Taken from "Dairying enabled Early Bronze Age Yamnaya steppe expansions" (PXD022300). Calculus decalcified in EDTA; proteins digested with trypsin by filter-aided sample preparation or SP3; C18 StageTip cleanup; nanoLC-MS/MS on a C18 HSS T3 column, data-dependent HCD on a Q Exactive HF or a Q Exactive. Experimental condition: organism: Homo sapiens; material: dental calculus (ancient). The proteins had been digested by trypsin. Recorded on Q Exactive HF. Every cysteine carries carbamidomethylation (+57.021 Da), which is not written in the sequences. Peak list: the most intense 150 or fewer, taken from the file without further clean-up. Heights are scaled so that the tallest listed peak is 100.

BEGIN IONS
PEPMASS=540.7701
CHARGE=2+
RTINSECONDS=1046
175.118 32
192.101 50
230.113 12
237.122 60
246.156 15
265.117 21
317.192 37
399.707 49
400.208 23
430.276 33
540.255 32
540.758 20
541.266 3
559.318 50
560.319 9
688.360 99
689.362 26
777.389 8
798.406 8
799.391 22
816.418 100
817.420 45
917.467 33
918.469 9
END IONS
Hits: {"YTQEELAAR": "99%"}
Molecular formula: C46H73N13O17
Theoretical neutral mass: 1079.5247 Da
Precursor mass error: +0.8 ppm
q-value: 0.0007
Measured neutral mass: 1079.526 Da
Order not fixed by the main ion series: none
Fragment matches:
175.118,y1
246.156,y2
317.192,y3
430.276,y4
559.318,y5
688.360,y6
816.418,y7
917.467,y8
265.117,b2
798.406,y7-H2O
799.391,y7-NH3
399.707,y7-H2O^2
237.122,a2
230.113,internal-TQ
400.208,y7-H2O^2 iso1
560.319,y5 iso1
689.362,y6 iso1
817.420,y7 iso1
918.469,y8 iso1